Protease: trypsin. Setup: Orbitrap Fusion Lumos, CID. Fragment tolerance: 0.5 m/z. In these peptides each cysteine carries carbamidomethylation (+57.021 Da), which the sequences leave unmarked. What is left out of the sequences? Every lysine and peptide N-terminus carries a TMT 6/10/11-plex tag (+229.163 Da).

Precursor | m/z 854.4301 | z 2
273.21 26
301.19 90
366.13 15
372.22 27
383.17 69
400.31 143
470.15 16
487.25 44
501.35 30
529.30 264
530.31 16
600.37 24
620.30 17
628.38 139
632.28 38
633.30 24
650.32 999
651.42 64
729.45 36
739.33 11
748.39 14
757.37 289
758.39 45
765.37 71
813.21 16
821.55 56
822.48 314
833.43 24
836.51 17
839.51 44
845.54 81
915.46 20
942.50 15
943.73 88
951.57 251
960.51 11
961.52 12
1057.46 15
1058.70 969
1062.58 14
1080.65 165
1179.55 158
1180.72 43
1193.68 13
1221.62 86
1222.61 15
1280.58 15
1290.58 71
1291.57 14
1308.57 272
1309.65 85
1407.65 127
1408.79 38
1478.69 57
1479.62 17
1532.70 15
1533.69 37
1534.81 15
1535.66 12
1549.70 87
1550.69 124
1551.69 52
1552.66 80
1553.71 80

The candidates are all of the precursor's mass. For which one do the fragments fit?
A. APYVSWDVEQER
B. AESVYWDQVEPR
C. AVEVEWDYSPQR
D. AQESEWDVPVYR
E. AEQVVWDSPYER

Chosen: C (AVEVEWDYSPQR).

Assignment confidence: firm
Peak labels:
* 487.25 = y4
* 650.32 = y5
* 765.37 = y6
* 951.57 = y7
* 1080.65 = y8
* 1179.55 = y9
* 1308.57 = y10
* 1407.65 = y11
* 301.19 = b1
* 529.30 = b3
* 628.38 = b4
* 757.37 = b5
* 1058.70 = b7
* 1221.62 = b8
* 1533.69 = b11
* 632.28 = y5-H2O
* 273.21 = a1
* 372.22 = a2
* 501.35 = a3
* 600.37 = a4
* 729.45 = a5
* 915.46 = a6
* 400.31 = b2 or y3
* 845.54 = precursor-H2O^2
* 530.31 = b3 iso1
* 651.42 = y5 iso1
* 758.39 = b5 iso1
* 1180.72 = y9 iso1
* 1222.61 = b8 iso1
* 1309.65 = y10 iso1
* 1408.79 = y11 iso1
* 1534.81 = b11 iso1